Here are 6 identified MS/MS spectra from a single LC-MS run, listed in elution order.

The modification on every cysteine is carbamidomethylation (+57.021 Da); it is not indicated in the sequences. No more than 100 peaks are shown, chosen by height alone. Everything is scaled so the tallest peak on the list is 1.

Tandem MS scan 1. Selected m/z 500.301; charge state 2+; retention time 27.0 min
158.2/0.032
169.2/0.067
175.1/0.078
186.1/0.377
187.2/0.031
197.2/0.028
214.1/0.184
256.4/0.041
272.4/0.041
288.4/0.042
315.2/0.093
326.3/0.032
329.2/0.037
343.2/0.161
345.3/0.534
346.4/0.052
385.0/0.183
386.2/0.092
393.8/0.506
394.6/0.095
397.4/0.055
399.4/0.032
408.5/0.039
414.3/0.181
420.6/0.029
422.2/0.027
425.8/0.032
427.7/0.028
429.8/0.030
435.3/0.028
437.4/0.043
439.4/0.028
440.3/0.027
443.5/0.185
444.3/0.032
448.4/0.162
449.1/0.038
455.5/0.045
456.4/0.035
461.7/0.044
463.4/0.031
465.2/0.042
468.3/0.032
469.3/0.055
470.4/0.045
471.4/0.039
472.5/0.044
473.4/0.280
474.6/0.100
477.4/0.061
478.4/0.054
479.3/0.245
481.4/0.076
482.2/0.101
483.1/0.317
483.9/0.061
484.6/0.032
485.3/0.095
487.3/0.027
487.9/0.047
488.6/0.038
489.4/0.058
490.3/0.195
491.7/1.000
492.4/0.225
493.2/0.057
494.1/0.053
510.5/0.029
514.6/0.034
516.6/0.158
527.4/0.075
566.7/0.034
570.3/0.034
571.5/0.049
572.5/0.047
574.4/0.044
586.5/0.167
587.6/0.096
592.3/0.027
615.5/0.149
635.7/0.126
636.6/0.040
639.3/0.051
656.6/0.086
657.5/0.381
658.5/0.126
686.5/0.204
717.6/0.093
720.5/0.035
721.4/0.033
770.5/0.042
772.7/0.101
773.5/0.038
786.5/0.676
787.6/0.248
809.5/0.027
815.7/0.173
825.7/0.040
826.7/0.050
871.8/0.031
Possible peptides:
- NVEAIKGLR (0.99)
Fragment ions:
parent-H2O++ 491.7
y7 786.5
y3 345.3
y7++ 393.8
y6 657.5
a2 186.1
y4 473.4
y7 iso1 787.6
y8++ 443.5
b2 214.1
b4 414.3
y5 586.5
b3 343.2
y6 iso1 658.5
y4 iso1 474.6
a3 315.2
b5 527.4
y2 288.4
y1-NH3 158.2
b2-NH3 197.2

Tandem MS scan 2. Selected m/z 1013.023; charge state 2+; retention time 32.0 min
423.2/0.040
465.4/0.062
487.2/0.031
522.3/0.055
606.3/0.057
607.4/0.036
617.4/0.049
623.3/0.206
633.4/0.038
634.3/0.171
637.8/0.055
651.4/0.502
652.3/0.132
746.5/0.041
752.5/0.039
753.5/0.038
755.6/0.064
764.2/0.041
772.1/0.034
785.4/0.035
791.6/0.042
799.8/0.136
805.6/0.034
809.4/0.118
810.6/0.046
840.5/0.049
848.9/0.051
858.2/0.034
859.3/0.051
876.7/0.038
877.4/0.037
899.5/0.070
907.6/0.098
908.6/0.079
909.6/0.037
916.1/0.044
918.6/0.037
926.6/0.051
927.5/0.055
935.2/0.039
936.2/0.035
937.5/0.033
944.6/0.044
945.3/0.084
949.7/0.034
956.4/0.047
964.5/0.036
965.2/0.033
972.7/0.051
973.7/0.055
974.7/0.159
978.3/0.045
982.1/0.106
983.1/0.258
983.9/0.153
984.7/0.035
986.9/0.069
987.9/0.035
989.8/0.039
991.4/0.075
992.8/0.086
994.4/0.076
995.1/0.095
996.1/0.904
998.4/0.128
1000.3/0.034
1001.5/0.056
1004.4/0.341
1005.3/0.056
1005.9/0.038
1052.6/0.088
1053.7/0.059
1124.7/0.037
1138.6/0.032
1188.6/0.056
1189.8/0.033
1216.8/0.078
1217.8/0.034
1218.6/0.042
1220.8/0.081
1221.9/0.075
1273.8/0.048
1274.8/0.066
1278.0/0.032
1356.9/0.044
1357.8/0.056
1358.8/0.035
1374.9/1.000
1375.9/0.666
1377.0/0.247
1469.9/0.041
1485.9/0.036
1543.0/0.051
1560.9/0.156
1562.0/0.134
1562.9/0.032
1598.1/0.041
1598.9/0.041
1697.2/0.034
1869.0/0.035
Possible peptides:
- HGNRGEPGPAGSVGPVGAVGPR (0.99)
Fragment ions:
y16 1374.9
y16 iso1 1375.9
b6 651.4
parent-H2O++ 1004.4
a6 623.3
b6-NH3 634.3
y18 1560.9
b18++ 799.8
y18 iso1 1562.0
b6 iso1 652.3
y9 809.4
y12 1052.6
y14 1220.8
y10 908.6
b13 1216.8
y14 iso1 1221.9
b4 465.4
y12 iso1 1053.7
y16-NH3 1357.8
b5 522.3
b14 1273.8
b10-NH3 956.4
y9 iso1 810.6
y21++ 944.6
y16-H2O 1356.9
y20++ 916.1
y9-H2O 791.6
b16 1469.9
b6-H2O 633.4
y10 iso1 909.6
y17-H2O 1485.9
y16-NH3 iso1 1358.8
b8 805.6
b13 iso1 1217.8

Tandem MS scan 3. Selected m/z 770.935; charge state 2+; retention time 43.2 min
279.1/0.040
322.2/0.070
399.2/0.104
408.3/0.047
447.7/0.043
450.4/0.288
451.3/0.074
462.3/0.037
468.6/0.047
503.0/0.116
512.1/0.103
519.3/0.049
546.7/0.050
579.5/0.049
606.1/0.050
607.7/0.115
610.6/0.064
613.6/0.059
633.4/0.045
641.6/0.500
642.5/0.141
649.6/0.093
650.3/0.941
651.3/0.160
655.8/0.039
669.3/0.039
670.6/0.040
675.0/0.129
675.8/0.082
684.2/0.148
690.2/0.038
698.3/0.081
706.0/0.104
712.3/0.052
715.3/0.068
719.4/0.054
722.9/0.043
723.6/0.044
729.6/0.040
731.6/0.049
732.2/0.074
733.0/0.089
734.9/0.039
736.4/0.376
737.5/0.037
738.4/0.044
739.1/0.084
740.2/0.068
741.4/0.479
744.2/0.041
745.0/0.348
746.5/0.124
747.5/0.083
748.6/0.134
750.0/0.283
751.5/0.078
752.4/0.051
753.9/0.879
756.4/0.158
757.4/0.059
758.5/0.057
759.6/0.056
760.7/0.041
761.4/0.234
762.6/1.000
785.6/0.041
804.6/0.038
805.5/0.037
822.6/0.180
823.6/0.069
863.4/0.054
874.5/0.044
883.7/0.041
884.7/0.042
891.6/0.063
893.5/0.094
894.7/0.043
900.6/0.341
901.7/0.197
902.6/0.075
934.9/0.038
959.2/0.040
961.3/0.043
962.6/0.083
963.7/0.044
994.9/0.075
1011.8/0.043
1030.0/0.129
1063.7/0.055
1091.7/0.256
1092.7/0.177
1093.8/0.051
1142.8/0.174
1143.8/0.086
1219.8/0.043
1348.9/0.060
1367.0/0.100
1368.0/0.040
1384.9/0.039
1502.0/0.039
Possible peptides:
- LERLEHLAEKFR (0.99)
Fragment ions:
y10++ or y5 650.3
b5 641.6
y7 900.6
y3 450.4
b9 1091.7
b6-NH3 761.4
y7 iso1 901.7
b9 iso1 1092.7
y9 1142.8
b11++ 684.2
b5 iso1 642.5
y6-NH3 746.5
b3 399.2
b11 1367.0
y9 iso1 1143.8
b8 962.6
y3 iso1 451.3
y2 322.2
b7 891.6
b11-H2O 1348.9
a5 613.6
a9 1063.7
y4 579.5
y5-NH3 633.4
b7-NH3 874.5
b8 iso1 963.7
b10 1219.8
b11 iso1 1368.0

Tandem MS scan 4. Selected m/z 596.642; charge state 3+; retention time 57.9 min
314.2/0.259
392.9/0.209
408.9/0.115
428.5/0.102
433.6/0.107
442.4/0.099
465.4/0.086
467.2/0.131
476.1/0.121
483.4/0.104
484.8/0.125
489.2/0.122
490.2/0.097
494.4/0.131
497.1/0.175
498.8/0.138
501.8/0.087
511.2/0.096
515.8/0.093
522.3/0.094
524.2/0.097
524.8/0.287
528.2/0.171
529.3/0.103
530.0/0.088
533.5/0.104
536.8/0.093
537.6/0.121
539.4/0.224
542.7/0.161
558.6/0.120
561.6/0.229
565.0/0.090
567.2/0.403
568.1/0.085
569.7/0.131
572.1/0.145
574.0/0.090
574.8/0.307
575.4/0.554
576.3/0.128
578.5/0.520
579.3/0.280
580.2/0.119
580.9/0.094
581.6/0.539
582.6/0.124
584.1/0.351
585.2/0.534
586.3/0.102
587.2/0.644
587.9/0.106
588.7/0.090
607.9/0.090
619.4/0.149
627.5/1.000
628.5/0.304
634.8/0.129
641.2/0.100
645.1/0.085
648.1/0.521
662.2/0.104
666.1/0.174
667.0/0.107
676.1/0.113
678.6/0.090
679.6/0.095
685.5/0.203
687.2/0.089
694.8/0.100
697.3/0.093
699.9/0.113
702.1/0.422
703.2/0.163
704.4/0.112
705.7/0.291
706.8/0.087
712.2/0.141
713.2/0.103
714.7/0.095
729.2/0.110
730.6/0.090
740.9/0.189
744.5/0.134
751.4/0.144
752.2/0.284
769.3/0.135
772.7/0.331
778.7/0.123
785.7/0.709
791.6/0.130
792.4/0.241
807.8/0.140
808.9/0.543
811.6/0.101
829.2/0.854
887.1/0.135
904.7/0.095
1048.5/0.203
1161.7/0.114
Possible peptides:
- MSCDVRLDAIPIQAAK (0.99)
Fragment ions:
y6 627.5
y15++ 829.2
y14++ or b14++ 785.7
b10++ 581.6
y12++ 648.1
y6 iso1 628.5
y13++ 705.7
b9++ 524.8
b9 1048.5
b8++ 489.2
b4-H2O 476.1
b10 1161.7
y8 811.6

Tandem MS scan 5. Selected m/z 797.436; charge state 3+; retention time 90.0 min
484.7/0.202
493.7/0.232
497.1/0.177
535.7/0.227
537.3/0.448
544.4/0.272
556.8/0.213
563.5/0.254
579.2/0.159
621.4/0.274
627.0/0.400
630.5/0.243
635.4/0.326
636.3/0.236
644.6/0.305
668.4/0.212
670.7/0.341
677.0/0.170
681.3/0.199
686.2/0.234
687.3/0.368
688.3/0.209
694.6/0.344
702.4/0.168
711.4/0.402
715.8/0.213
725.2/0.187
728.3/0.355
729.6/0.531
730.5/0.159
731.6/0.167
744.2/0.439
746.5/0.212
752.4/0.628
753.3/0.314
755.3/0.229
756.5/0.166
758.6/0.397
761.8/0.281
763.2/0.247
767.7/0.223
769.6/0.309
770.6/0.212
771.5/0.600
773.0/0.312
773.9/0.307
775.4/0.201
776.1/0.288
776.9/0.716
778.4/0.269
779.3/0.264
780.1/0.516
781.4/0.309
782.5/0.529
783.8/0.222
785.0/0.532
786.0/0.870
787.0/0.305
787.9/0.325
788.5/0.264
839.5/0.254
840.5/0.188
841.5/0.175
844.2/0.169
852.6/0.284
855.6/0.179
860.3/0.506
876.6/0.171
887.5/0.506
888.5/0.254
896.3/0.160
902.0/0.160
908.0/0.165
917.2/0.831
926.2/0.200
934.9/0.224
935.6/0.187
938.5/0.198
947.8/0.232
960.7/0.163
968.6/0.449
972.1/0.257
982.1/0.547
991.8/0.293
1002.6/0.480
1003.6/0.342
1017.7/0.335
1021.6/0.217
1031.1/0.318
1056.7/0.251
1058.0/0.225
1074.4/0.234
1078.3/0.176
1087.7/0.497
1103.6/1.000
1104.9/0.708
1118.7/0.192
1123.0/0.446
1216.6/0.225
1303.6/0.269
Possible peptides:
- QRPDTLKFTSITDSLEQVLAK (0.99)
Fragment ions:
y10 1103.6
b16++ 917.2
b13++ 752.4
y8 887.5
y9 1002.6
b6 711.4
y6 687.3
y9 iso1 1003.6
b11++ 644.6
b15++ 852.6
b9++ 544.4
b7 839.5
y8 iso1 888.5
y17++ 947.8
y11 1216.6
y6 iso1 688.3

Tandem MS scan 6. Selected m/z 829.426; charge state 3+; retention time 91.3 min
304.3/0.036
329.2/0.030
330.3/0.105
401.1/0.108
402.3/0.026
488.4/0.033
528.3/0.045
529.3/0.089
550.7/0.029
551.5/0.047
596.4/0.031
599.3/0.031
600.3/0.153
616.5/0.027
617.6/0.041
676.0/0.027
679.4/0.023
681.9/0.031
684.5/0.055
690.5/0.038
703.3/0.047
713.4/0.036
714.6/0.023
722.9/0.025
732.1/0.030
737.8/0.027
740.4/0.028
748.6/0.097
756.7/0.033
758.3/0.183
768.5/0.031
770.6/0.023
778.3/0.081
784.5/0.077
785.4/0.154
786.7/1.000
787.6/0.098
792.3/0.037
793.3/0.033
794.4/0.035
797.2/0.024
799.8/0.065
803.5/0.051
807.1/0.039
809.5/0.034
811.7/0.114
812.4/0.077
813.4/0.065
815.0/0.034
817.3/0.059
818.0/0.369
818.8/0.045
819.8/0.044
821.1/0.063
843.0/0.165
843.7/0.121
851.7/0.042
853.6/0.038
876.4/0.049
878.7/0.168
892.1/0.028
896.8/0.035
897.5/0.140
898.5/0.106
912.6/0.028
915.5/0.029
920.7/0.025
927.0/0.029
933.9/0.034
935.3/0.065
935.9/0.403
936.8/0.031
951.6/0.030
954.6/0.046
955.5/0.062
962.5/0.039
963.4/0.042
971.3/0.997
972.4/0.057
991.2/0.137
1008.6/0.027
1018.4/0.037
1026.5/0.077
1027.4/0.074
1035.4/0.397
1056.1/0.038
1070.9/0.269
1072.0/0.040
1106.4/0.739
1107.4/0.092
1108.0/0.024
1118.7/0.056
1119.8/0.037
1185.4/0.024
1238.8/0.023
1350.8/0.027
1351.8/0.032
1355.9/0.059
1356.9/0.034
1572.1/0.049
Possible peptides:
- QFAAQANAIGPWIQNKMEEIAR (0.99)
Fragment ions:
y13++ 786.7
y17++ 971.3
y20++ 1106.4
y16++ or b17++ 935.9
y18++ 1035.4
y19++ 1070.9
y12++ 758.3
y15++ 878.7
y14++ 843.0
b8-NH3 785.4
b6-NH3 or y5-NH3 600.3
b9-H2O 897.5
b18-H2O++ 991.2
b4-NH3 401.1
b3-NH3 330.3
y6 748.6
b5-NH3 529.3
y9 1118.7
y7 876.4
b5-H2O 528.3
y9 iso1 1119.8
b7-H2O 713.4
y4 488.4
b3-H2O 329.2
b9 915.5
b4-NH3 iso1 402.3

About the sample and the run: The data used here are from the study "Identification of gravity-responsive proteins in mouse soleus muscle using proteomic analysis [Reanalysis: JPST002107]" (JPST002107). The sample material stems from Mus musculus. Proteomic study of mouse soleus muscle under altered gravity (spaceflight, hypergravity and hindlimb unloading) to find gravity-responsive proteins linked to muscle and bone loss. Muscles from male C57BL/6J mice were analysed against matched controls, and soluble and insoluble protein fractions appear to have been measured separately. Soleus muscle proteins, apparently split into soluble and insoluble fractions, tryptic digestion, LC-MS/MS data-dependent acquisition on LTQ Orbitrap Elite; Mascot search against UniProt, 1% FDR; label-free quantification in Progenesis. Peptides were produced with trypsin as the protease. Peptides were fragmented with CID and the spectra were recorded on LTQ Orbitrap Elite. Fragment tolerance: 0.5 m/z.